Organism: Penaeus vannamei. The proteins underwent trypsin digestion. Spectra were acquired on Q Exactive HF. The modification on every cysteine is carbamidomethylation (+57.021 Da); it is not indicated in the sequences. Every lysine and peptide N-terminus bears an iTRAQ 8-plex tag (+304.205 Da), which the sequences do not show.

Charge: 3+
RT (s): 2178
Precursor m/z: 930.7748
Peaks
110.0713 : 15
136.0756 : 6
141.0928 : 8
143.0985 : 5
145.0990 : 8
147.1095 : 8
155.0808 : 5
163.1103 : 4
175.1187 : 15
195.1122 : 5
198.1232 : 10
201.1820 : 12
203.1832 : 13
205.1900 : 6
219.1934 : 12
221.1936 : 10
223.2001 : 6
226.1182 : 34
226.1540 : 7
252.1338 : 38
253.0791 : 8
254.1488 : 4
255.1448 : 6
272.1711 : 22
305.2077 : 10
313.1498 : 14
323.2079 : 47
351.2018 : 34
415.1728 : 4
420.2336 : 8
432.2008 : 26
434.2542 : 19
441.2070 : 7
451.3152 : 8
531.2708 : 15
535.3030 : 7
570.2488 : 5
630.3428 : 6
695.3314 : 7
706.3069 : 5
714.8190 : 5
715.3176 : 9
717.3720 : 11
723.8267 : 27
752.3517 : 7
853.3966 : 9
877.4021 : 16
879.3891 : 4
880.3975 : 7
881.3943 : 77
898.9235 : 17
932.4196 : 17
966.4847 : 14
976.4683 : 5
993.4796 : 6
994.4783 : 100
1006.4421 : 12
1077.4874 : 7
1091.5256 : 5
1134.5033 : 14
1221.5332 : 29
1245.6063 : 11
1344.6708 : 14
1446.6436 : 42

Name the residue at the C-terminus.
It is arginine (R).

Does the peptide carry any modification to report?
No reportable modification.

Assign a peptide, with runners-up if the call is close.
ETCGELPPGVPQSGAECSVVCPR (prob. 99%)

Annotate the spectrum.
b6	994.4783
b5	881.3943
y13	1446.6436
internal PPG	252.1338
internal PQ	226.1182
internal PPGV	351.2018
y11	1221.5332
y13++	723.8267
y3	432.2008
y2	272.1711
b1	434.2542
y17++	898.9235
y7	877.4021
y4	531.2708
y1	175.1187
y10	1134.5033
b10	1344.6708
internal PQS	313.1498
a6	966.4847
y8	1006.4421
b9	1245.6063
y6	717.3720
internal PQ-CO	198.1232
a5	853.3966
y13-NH3++	715.3176
b3	695.3314
b2	535.3030
y9	1077.4874
internal PQSGA	441.2070
b4	752.3517
y5	630.3428
y2-NH3	255.1448
y13-H2O++	714.8190
internal PP	195.1122
internal PG	155.0808
b6-H2O	976.4683
internal PQSGAE	570.2488
b7	1091.5256
internal PGV	254.1488
y3-NH3	415.1728